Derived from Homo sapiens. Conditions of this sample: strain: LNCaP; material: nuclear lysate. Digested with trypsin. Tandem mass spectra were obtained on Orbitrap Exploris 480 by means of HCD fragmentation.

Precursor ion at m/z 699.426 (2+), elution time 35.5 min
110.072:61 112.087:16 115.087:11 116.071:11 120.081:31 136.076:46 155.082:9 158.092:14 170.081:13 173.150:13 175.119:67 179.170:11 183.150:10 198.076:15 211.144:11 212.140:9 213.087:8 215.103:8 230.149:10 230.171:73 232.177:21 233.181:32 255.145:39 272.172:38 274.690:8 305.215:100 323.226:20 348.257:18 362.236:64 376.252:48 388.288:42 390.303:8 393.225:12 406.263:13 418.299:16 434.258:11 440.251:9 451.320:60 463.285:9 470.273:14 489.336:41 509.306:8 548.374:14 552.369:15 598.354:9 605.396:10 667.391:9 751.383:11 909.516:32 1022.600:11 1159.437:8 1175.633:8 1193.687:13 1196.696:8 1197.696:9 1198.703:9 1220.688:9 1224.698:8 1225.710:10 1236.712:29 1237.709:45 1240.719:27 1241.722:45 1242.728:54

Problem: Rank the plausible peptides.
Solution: [+304.2071]-ALPITQPTPR [secure, 99%]

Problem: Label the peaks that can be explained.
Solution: [(175.119, "y1"), (272.172, "y2"), (470.273, "y4"), (909.516, "y8"), (1022.600, "y9"), (376.252, "b1"), (489.336, "b2"), (158.092, "y1-17"), (255.145, "y2-17"), (348.257, "a1"), (440.251, "int PITQ"), (112.087, "imm. R-17"), (305.215, "tag ion")]